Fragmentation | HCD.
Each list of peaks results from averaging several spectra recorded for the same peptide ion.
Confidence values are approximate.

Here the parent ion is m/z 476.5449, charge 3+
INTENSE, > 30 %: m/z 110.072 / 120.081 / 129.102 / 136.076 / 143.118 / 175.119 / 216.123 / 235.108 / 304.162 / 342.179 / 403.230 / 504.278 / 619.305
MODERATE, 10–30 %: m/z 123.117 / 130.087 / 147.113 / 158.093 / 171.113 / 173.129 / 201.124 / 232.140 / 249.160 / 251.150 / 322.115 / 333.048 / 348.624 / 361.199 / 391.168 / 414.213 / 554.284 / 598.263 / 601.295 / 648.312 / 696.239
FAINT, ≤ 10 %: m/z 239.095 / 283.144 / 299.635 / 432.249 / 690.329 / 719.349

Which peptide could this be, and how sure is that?
1. YLHS[+79.9663]DIDTVER	98%

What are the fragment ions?
110.072	H immonium
136.076	Y immonium
158.093	y1-NH3
173.129	int. TV-CO
175.119	y1
201.124	int. TV
249.160	a2
251.150	int. LH
299.635	b5-H3PO4^2
304.162	y2
348.624	b5^2
403.230	y3
414.213	b3
504.278	y4
598.263	b5-H3PO4
601.295	y5-H2O
619.305	y5
696.239	b5

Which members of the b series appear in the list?
b3 and b5.